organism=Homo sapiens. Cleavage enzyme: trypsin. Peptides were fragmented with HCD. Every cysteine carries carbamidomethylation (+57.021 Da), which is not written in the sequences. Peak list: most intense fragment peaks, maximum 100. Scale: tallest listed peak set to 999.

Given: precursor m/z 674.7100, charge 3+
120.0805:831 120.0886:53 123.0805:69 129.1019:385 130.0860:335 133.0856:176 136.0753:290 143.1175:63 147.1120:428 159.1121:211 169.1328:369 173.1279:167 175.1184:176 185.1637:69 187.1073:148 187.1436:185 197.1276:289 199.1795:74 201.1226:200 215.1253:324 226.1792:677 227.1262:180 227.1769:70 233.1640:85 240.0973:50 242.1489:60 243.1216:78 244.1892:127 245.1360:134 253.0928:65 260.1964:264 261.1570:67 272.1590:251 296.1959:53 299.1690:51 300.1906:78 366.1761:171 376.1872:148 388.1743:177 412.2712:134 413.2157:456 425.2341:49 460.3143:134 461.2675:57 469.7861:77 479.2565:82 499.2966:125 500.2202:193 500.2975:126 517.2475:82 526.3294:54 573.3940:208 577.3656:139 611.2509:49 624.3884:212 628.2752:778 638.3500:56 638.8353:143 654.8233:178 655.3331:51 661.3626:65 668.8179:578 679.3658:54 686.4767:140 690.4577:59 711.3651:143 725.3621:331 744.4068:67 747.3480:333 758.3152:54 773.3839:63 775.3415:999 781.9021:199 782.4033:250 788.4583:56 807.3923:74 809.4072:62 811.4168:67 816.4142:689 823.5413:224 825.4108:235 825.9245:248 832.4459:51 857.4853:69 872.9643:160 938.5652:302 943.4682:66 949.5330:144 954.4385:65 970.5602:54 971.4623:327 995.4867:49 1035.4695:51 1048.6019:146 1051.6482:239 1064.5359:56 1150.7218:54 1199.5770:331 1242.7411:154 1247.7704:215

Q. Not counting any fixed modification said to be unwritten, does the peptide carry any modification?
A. Yes. Reportable: carbamylation on the N-terminus.

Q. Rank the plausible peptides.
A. [Carbamyl]-GRNEQFPVLDHLLSIIK - 90%

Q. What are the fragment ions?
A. 775.34: b6, 120.08: immonium F, 628.28: b5, 816.41: b14-18^2, 668.82: b11^2, 147.11: y1, 129.10: y1-18, 169.13: PV-28 internal, 130.09: y1-17, 747.35: a6, 725.36: b12^2, 1199.58: b10, 971.46: b8, 938.57: y8, 197.13: PV internal, 260.20: y2, 782.40: b13^2 13C, 1051.65: y9, 825.41: b14^2, 823.54: y7, 1247.77: y11, 624.39: y11^2, 573.39: y5, 201.12: LS internal, 781.90: b13^2, 500.22: b4, 187.14: y3^2, 388.17: b6^2, 366.18: LDH internal, 173.13: LS-28 internal, 872.96: b15-18^2, 686.48: y6, 412.27: y7^2, 460.31: y4, 479.26: LDHL internal, 469.79: y8^2, 199.18: LL-28 internal, 227.18: LL internal, 943.47: a8, 253.09: DH internal, 954.44: b8-17, 773.38: b13-17^2, 461.27: y8-17^2, 526.33: y9^2, 1150.72: y10, 758.32: b6-17, 611.25: b5-17

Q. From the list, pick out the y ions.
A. y1, y2, y3, y4, y5, y6, y7, y8, y9, y10 and y11.

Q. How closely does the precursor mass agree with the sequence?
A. m/z calculated: 674.7092. Resulting error: +1.2 ppm.